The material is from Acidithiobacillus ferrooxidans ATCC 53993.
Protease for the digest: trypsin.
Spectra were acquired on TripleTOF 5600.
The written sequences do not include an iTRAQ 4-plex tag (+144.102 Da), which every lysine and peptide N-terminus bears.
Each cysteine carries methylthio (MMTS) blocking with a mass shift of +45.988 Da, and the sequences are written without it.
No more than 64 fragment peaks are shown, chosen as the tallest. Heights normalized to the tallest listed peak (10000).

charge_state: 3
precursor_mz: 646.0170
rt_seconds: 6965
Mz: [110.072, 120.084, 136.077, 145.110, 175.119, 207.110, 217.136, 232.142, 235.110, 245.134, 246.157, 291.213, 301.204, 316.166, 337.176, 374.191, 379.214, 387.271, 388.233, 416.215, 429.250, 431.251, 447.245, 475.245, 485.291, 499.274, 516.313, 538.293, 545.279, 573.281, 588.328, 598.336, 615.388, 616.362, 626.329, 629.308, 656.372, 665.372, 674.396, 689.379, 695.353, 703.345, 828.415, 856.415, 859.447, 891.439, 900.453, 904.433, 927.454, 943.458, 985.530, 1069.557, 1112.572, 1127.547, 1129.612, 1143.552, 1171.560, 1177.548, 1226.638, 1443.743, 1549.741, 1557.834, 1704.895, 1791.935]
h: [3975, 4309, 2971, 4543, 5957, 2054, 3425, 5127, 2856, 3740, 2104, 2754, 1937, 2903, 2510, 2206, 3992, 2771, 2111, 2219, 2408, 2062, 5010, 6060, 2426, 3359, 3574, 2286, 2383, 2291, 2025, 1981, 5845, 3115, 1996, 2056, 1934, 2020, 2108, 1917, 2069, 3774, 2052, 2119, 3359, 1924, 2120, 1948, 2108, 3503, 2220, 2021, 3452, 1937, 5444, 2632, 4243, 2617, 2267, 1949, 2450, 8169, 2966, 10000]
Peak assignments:
  175.119 y1+
  387.271 y3+
  516.313 y4+
  615.388 y5+
  859.447 y7+
  1129.612 y9+
  1557.834 y13+
  1704.895 y14+
  232.142 b1+
  379.214 b2+
  499.274 y8-H2O++
  1112.572 y9-NH3+
  1443.743 y12-NH3+
  316.166 internal PFA
  429.250 internal PFAL
  145.110 tag ion
Putative peptide: SFPFALNREDVEIVR (secure, 99%)
Modified residues: only the fixed ones | Bond coverage: 8 of 14 | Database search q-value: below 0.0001 | Source protein: Radical SAM protein (DN052_09070, A0A2W1KMR3) | Location: 352-366 | Measured neutral mass: 1935.029 Da